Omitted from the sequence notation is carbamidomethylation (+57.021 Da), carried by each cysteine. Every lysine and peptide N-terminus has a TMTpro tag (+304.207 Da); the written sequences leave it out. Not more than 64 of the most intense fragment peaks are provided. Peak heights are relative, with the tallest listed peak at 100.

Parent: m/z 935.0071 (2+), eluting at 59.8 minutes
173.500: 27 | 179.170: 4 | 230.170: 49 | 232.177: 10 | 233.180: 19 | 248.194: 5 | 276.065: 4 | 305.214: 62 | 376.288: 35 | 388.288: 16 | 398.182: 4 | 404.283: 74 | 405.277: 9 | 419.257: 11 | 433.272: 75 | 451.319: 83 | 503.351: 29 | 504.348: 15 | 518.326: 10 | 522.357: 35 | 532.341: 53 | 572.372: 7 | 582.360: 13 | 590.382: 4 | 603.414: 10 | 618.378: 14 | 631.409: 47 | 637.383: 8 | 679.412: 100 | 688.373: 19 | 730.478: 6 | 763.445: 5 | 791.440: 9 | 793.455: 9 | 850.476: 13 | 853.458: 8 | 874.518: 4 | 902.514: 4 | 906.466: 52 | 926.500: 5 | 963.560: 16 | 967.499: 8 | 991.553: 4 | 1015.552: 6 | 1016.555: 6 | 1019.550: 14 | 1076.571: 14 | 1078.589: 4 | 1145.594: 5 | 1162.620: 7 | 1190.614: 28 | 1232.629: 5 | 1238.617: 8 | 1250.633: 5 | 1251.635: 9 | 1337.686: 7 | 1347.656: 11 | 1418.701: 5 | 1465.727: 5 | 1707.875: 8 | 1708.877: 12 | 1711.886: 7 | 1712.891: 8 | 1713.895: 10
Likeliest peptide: QVVCDLGNPMK, probability 90%
Mods: only the fixed ones
Chemical formula: C68[13C]14H139N17[15N]4O23S2
Monoisotopic mass: 1868.0145 Da
Mass error: -8.0 ppm
Explained intensity: 57%
From protein: Integrin subunit alpha V (Itgav, F1LZX9)
Position in protein: 708-718
Neutral mass: 1868.000 Da
Assignments:
y1: 451.319
y2: 582.360
y3: 679.412
y4: 793.455
y5: 850.476
y6: 963.560
y7: 1078.589
y8: 1238.617
y9: 1337.686
b1: 433.272
b2: 532.341
b3: 631.409
b4: 791.440
b5: 906.466
b6: 1019.550
b7: 1076.571
b8: 1190.614
b10: 1418.701
a1: 405.277
a2: 504.348
a3: 603.414
a4: 763.445
a6: 991.553
a8: 1162.620
prec-NH3++: 926.500
CD internal: 276.065
intact tag: 305.214

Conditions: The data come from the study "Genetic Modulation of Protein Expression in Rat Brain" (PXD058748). organism=Rattus norvegicus. Recorded for this sample: material: whole brain. The peptides result from digestion with trypsin. Peptides were fragmented with HCD and the spectra were recorded on Orbitrap Fusion.